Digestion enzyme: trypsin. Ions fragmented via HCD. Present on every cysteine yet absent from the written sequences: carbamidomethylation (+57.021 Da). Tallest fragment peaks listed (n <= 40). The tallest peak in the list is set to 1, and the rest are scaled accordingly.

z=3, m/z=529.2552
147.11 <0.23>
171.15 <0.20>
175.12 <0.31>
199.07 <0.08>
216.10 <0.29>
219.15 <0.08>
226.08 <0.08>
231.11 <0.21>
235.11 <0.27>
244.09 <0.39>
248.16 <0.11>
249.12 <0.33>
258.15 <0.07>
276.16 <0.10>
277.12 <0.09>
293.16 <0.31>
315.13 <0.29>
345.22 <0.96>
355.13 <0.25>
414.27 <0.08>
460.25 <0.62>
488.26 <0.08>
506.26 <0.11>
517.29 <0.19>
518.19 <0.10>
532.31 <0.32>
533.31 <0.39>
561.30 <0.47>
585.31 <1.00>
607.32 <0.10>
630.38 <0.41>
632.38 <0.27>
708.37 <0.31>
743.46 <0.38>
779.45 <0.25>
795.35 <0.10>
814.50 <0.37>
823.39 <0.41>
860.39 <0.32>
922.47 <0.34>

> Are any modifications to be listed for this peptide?
No, none.

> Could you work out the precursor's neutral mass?
1584.744 Da, obtained as 3 × (m/z − 1.00728).

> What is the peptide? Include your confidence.
EGADYKVDFTDGIR (confidence 99%)

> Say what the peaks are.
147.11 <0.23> ?
171.15 <0.20> ?
175.12 <0.31> y1
199.07 <0.08> ?
216.10 <0.29> ?
219.15 <0.08> ?
226.08 <0.08> ?
231.11 <0.21> ?
235.11 <0.27> ?
244.09 <0.39> int(GAD)
248.16 <0.11> ?
249.12 <0.33> ?
258.15 <0.07> ?
276.16 <0.10> ?
277.12 <0.09> ?
293.16 <0.31> ?
315.13 <0.29> ?
345.22 <0.96> y3
355.13 <0.25> b4-H2O
414.27 <0.08> ?
460.25 <0.62> y4
488.26 <0.08> ?
506.26 <0.11> int(DYKV)
517.29 <0.19> ?
518.19 <0.10> b5-H2O
532.31 <0.32> ?
533.31 <0.39> ?
561.30 <0.47> y5
585.31 <1.00> ?
607.32 <0.10> y10²⁺
630.38 <0.41> ?
632.38 <0.27> ?
708.37 <0.31> y6
743.46 <0.38> ?
779.45 <0.25> ?
795.35 <0.10> ?
814.50 <0.37> ?
823.39 <0.41> y7
860.39 <0.32> b8-H2O
922.47 <0.34> y8

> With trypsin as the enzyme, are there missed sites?
The chain stayed uncut after K6, which makes 1.

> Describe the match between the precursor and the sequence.
The error is +1.1 ppm relative to the theoretical m/z of 529.2546.

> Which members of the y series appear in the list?
y1, y3, y4, y5, y6, y7, y8 and y10.